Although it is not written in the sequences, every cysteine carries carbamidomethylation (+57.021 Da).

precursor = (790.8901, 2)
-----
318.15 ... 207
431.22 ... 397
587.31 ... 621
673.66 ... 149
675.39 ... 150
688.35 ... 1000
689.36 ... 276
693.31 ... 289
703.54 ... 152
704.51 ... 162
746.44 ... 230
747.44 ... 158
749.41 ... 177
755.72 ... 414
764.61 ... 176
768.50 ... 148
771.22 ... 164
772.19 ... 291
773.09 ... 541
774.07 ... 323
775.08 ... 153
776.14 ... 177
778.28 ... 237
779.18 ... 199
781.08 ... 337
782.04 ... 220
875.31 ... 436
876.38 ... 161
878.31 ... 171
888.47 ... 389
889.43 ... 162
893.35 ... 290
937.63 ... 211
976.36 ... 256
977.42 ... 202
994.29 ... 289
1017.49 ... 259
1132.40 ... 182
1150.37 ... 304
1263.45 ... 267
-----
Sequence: AYE(+14.02)DAETVTGVINGK
P(correct): 65%
Other contenders: AYED(+14.02)AETVTGVINGK (prob. 15%)
Localization is not certain.
Observed mass: 1579.766 Da
Assignments (first sequence):
m/z 318.15: y3
m/z 431.22: y4
m/z 587.31: y6
m/z 688.35: y7
m/z 689.36: y7 isotope
m/z 693.31: b6
m/z 746.44: y14-18^2
m/z 755.72: y14^2
m/z 875.31: b8-18
m/z 876.38: b8-18 isotope
m/z 888.47: y9
m/z 889.43: y9 isotope
m/z 893.35: b8
m/z 976.36: b9-18
m/z 977.42: b9-18 isotope
m/z 994.29: b9
m/z 1017.49: y10
m/z 1132.40: b11-18
m/z 1150.37: b11
m/z 1263.45: b12

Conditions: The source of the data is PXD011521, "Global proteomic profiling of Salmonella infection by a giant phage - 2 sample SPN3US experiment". The sample was digested using trypsin. Instrument of acquisition: LTQ Orbitrap Velos. Fragment m/z values are accurate only to about 0.5.